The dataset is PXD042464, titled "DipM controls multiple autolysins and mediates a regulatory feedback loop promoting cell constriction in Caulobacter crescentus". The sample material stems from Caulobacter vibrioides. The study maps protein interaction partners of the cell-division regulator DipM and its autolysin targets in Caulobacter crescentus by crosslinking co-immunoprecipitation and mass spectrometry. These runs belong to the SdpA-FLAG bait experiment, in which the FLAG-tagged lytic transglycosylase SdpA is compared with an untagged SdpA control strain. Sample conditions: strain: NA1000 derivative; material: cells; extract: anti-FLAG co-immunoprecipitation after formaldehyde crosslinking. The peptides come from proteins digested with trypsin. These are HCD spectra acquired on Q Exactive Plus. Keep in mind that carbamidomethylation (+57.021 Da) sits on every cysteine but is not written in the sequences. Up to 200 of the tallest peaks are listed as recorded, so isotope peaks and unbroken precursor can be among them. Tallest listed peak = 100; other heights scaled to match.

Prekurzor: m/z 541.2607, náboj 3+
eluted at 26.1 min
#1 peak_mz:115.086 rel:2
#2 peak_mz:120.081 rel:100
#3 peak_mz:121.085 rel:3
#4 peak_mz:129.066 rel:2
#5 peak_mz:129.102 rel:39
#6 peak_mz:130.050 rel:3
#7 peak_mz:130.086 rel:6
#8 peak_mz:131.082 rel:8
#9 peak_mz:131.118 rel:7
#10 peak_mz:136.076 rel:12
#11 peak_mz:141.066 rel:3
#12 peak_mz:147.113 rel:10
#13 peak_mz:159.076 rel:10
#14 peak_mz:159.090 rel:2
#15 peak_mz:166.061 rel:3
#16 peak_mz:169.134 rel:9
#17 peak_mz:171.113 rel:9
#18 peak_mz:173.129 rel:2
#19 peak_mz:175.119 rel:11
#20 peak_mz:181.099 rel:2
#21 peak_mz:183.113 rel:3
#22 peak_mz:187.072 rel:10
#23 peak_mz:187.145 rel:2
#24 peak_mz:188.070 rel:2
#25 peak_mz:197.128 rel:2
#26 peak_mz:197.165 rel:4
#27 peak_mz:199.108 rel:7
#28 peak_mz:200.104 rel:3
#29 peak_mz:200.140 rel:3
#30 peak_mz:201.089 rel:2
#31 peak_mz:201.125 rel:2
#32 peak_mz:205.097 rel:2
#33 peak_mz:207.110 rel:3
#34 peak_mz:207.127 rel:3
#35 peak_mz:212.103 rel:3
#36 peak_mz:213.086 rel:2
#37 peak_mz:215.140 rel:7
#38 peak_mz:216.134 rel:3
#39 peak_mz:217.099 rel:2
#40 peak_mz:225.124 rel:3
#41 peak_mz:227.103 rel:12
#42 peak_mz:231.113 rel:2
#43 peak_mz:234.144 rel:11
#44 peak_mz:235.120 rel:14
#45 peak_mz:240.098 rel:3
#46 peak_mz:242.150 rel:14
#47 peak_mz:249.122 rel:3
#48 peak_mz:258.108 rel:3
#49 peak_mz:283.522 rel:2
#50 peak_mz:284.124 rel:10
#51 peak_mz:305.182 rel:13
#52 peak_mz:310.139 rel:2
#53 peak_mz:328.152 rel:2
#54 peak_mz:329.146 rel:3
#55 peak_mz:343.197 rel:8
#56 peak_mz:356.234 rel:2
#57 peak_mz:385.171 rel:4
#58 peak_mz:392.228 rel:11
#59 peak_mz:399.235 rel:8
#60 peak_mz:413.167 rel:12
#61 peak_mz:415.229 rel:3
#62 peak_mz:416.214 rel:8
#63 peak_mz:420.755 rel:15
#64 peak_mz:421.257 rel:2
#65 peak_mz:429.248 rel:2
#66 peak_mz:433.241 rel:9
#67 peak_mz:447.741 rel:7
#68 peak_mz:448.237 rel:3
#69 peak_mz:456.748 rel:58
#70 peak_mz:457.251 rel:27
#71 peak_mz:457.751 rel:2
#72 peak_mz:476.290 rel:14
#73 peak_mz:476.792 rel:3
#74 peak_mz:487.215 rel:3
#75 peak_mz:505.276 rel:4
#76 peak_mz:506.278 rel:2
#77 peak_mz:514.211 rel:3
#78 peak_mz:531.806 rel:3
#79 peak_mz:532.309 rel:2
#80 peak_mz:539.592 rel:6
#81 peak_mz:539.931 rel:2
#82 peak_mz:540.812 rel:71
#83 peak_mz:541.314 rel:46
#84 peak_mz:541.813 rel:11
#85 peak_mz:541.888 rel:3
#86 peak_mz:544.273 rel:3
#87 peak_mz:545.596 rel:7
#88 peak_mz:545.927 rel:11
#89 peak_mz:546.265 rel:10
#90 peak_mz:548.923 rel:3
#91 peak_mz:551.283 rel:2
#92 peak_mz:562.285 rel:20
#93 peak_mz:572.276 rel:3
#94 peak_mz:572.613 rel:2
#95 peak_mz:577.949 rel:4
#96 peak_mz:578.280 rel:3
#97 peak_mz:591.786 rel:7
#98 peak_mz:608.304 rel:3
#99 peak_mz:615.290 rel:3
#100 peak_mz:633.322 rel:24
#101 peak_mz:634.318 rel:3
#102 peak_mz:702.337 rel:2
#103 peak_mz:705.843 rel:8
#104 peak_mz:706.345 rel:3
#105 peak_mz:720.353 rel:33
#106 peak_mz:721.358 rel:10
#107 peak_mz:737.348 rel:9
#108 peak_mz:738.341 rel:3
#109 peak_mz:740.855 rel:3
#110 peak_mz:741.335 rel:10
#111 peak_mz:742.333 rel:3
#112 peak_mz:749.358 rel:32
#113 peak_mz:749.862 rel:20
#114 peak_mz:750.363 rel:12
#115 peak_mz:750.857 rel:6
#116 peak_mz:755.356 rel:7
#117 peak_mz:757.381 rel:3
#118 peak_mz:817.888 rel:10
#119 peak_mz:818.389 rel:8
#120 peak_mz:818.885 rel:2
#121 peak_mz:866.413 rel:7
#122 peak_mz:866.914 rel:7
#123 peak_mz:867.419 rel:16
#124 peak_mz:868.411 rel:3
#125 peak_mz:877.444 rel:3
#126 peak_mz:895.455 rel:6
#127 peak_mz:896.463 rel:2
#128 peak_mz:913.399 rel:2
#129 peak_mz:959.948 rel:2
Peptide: IQTPEGEFSAEQASK, almost certain, 99%
Calculated monoisotopic mass: 1620.7631 Da; Error: -1.8 ppm; Explained intensity: 36%; Cleavages seen: 10 of 14; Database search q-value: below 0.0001; Source protein: beta-glucosidase (CCNA_03149, A0A0H3CBJ4); Protein positions: 79-93; Neutral mass: 1620.760 Da; Residues the ladder does not order: I1-Q2, P4-E7
Labelled peaks: 120.08 is immonium F | 121.09 is immonium F iso1 | 129.10 is y1-H2O | 130.09 is y1-NH3 | 147.11 is y1 | 216.13 is y2-H2O | 225.12 is b2-NH3 | 234.14 is y2 | 242.15 is b2 | 284.12 is internal PEG | 305.18 is y3 | 310.14 is internal TPE-H2O | 328.15 is internal TPE | 329.15 is internal AEQ | 343.20 is b3 | 385.17 is internal TPEG | 413.17 is internal PEGE | 415.23 is y4-H2O | 416.21 is y4-NH3 | 433.24 is y4 | 544.27 is y5-H2O | 551.28 is b5-H2O | 562.29 is y5 | 608.30 is b6-H2O | 633.32 is y6 | 702.34 is y7-H2O | 720.35 is y7 | 721.36 is y7 iso1 | 737.35 is b7-H2O | 755.36 is b7 | 867.42 is y8